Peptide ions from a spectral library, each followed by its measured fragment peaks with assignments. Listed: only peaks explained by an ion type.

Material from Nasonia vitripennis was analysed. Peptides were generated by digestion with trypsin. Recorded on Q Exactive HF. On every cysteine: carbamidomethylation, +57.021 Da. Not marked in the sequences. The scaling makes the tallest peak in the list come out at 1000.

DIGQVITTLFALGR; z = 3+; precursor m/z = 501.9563
    1090.660=29 = y10
    991.594=106 = y9
    878.507=276 = y8
    777.462=166 = y7
    676.411=197 = y6
    626.352=69 = b6
    563.329=1000 = y5
    513.264=113 = b5
    416.261=595 = y4
    414.196=69 = b4
    398.240=86 = int IGQV
    345.225=276 = y3
    299.171=65 = int IGQ
    285.155=190 = int GQV
    282.169=28 = y5^2+
    232.141=147 = y2
    229.118=185 = b2
    228.133=71 = int QV
    219.112=37 = int FA
    215.137=38 = int IT
    215.113=59 = y2-NH3
    201.123=917 = a2
    200.138=71 = int QV-CO
    197.129=29 = int IT-H2O
    191.117=62 = int FA-CO
    187.144=88 = int IT-CO
    186.087=298 = int GQ
    175.119=168 = y1
    158.093=60 = y1-NH3
    120.081=449 = imm(F)
Reliability: 99%

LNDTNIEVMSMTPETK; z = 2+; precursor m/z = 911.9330
    1379.651=159 = y12
    1265.611=219 = y11
    1152.523=714 = y10
    1134.517=120 = y10-H2O
    1023.482=372 = y9
    924.414=491 = y8
    793.372=372 = y7
    706.341=96 = y6
    671.336=149 = b6
    654.310=100 = b6-NH3
    575.302=286 = y5
    558.249=181 = b5
    557.295=76 = y5-H2O
    541.223=169 = b5-NH3
    540.241=88 = b5-H2O
    474.255=1000 = y4
    456.243=84 = y4-H2O
    444.207=154 = b4
    426.194=68 = b4-H2O
    343.160=170 = b3
    331.124=115 = int NDT
    328.147=76 = int TPE
    313.113=83 = int NDT-H2O
    248.160=224 = y2
    230.077=95 = int ND
    228.133=273 = b2
    216.097=70 = int TN
    211.107=85 = b2-NH3
    200.139=103 = a2
    147.112=123 = y1
    129.102=273 = y1-H2O
Reliability: 99%

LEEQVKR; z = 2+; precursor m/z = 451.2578
    788.432=91 = y6
    659.381=571 = y5
    530.345=180 = y4
    442.748=211 = precursor-NH3^2+
    402.284=72 = y3
    394.718=212 = y6^2+
    385.710=181 = y6-H2O^2+
    330.195=210 = y5^2+
    321.191=233 = y5-H2O^2+
    303.213=87 = y2
    243.133=426 = b2
    215.139=703 = a2
    175.120=562 = y1
    102.056=57 = imm(E)
    101.071=50 = imm(Q)
    86.097=1000 = imm(L/I)
    84.081=331 = imm(K-NH3)
    72.082=86 = imm(V)
Reliability: 98%